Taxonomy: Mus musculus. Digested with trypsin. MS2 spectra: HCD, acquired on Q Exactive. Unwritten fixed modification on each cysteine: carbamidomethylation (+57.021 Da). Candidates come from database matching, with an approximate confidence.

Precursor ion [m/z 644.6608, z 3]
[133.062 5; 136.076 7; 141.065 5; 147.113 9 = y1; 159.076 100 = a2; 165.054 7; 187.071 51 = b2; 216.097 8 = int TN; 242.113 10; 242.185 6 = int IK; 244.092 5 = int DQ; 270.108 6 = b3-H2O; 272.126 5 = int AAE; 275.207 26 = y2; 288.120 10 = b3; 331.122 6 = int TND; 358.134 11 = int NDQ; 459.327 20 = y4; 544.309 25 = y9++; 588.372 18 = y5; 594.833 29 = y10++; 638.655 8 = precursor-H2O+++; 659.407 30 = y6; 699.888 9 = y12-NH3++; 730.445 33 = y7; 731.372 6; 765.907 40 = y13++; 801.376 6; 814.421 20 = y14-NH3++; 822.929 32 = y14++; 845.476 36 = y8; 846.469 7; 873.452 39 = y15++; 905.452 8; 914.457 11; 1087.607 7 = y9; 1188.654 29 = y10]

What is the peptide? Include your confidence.
1. DATNDQVTK[GG]DAAEAIKK (confidence 0.99)

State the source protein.
Isocitrate dehydrogenase [NADP] cytoplasmic (Idh1, O88844), residues 50 to 66.